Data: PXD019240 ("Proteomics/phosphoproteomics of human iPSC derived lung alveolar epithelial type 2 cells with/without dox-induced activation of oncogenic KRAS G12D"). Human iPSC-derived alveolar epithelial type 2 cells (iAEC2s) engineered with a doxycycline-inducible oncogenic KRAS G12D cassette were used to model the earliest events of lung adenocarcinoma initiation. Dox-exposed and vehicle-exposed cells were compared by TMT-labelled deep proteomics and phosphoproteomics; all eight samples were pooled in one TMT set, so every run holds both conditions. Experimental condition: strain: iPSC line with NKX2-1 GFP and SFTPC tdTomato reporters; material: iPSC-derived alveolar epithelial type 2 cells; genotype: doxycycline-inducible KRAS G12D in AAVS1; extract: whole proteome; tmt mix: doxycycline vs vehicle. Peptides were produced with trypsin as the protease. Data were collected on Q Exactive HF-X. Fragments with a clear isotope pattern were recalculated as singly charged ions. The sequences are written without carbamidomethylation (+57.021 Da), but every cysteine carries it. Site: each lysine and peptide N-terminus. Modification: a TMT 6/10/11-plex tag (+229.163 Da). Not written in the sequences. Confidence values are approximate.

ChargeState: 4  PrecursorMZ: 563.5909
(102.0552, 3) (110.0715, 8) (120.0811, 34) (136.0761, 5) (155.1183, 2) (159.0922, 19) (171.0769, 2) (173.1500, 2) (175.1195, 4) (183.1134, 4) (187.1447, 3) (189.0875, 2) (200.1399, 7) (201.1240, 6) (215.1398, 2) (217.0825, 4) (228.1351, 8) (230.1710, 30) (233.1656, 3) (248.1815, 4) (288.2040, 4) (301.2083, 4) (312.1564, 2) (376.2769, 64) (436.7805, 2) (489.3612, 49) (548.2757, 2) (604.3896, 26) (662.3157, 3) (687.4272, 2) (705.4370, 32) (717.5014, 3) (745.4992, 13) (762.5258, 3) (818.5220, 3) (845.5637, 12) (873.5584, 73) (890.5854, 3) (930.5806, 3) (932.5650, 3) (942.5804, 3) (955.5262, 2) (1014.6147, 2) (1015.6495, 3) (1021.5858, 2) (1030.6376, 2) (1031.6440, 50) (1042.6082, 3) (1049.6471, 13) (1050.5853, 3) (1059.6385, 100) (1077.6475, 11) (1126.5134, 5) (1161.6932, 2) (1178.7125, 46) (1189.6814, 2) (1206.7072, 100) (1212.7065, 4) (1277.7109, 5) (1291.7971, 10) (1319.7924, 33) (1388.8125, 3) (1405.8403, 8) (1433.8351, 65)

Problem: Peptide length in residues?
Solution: 13 residues.

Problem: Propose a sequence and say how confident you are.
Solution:
- ASKQWFINITDIK [confident, 99%]

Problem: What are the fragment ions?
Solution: 120.08 = Imm-F; 159.09 = Imm-W; 187.14 = internal-IT-28; 189.09 = internal-TD-28; 200.14 = internal-IN-28; 215.14 = internal-IT; 217.08 = internal-TD; 228.14 = internal-IN; 230.17 = cleaved tag; 301.21 = b1; 376.28 = y1; 489.36 = y2; 604.39 = y3; 687.43 = y4-18; 705.44 = y4; 717.50 = a3; 745.50 = b3; 818.52 = y5; 845.56 = a4; 873.56 = b4; 932.57 = y6; 1031.64 = a5; 1042.61 = b5-17; 1059.64 = b5; 1178.71 = a6; 1189.68 = b6-17; 1206.71 = b6; 1291.80 = a7; 1319.79 = b7; 1405.84 = a8; 1433.84 = b8

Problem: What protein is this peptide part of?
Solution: Isoleucine--tRNA ligase, mitochondrial (IARS2, Q9NSE4), residues 477 to 489.

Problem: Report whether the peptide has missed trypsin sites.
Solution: Total missed: 1 (after K3).